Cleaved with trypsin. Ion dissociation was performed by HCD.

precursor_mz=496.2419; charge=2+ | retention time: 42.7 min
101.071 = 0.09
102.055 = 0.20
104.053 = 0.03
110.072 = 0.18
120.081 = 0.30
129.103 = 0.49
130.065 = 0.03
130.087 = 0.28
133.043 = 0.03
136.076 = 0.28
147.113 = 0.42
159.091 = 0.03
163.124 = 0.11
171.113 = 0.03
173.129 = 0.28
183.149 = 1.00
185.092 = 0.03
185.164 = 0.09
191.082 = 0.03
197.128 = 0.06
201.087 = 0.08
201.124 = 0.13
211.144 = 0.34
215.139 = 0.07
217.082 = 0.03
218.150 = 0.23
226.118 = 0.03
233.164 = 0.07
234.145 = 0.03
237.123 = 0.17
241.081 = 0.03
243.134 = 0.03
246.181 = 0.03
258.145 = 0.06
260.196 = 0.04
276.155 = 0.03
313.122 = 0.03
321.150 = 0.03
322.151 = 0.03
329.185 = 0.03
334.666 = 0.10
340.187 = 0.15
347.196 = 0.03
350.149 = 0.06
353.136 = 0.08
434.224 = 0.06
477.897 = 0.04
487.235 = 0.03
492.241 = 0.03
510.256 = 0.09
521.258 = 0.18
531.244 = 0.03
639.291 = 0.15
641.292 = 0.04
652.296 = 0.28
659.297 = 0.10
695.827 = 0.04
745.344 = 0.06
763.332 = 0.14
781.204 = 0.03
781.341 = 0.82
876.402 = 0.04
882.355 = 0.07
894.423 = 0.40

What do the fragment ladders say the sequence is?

Precursor record: m/z 496.2419 | charge 2+ | neutral mass 990.469 Da.

y series, C-terminal end first, starting from the mass of water plus a proton (19.018):
y1 147.113: +128.095 = K
y2 218.150: +71.037 = A
y3 347.196: +129.046 = E
y4 434.224: +87.028 = S
y5 521.258: +87.034 = S
y6 652.296: +131.038 = M
y7 781.341: +129.045 = E
y8 894.423: +113.082 = L/I
Gap from the last y ion to MH+: 97.05 = P

b ladder, read from the N-terminal end, beginning with a proton (1.007):
b2 211.144: +210.137 = a gap consistent with L/I + P
b3 340.187: +129.043 = E

The matched peptide reads PLEMSSEAK and has a calculated mass of 990.469 Da. Note that the steps do not separate L from I.

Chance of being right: 0.99
Fragment assignments: 102.055 = Imm-E; 104.053 = Imm-M; 129.103 = y1-H2O+; 130.087 = y1-NH3+; 147.113 = y1+; 183.149 = a2+; 201.087 = internal EA; 201.124 = y2-NH3+; 211.144 = b2+; 215.139 = internal LE-CO; 217.082 = internal SE; 218.150 = y2+; 243.134 = internal LE; 329.185 = y3-H2O+; 340.187 = b3+; 347.196 = y3+; 434.224 = y4+; 487.235 = p-H2O++; 521.258 = y5+; 652.296 = y6+; 763.332 = y7-H2O+; 781.341 = y7+; 894.423 = y8+